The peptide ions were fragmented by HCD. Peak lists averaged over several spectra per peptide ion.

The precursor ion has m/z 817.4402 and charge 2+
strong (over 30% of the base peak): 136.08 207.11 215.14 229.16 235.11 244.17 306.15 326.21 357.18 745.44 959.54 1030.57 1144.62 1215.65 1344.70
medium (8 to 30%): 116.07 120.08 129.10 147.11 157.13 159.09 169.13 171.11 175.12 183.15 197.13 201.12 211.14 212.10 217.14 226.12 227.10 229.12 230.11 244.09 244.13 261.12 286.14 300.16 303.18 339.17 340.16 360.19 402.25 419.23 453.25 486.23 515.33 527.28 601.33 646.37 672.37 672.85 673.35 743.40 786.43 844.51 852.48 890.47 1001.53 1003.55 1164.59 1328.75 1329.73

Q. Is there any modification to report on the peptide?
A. No.

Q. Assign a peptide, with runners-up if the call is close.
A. SFALANADVVMLVGAR (prob. 0.99)

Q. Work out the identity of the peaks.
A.
306.15 b3
1215.65 y12
1144.62 y11
235.11 b2
959.54 y9
207.11 a2
1030.57 y10
745.44 y7
844.51 y8
120.08 imm. F
286.14 int(ADV)
175.12 y1
303.18 y3
646.37 y6
1328.75 y13
419.23 b4
402.25 y4
515.33 y5
1329.73 y13 13C